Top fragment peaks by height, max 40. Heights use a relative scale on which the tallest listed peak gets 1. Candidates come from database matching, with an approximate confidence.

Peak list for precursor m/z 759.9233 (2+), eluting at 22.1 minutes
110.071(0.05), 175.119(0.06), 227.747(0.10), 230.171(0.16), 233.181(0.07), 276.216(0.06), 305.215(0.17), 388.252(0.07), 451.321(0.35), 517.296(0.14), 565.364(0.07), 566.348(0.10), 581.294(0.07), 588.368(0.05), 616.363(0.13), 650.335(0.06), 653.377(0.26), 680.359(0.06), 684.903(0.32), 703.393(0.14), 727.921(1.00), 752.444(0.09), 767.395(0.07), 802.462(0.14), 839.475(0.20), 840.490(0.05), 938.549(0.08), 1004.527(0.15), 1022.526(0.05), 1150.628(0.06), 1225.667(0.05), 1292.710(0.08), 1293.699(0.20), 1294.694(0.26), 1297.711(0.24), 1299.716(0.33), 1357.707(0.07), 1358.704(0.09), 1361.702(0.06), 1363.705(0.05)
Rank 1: [TMTpro]-M[Oxidation]EVSVSDK[TMTpro], 99%
Theoretical neutral mass: 1517.8256 Da
Intensity explained: 54%
Backbone bonds with an ion: 6 of 7
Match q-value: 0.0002
Organism: Homo sapiens
Peak assignments: whole tag 305.215, y1 451.321, b2-CH4SO 517.296, y2 566.348, b2 581.294, b3-CH4SO 616.363, y3 653.377, b3 680.359, b4-CH4SO 703.393, prec-CH4SO++ 727.921, y4 752.444, b4 767.395, b5-CH4SO 802.462, y5 839.475, y6 938.549, b7-CH4SO 1004.527

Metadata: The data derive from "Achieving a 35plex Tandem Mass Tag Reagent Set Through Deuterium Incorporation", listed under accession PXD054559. Source organism: Homo sapiens. Sample details: material: cells. Proteolysis was carried out with trypsin. Tandem mass spectra were obtained by HCD.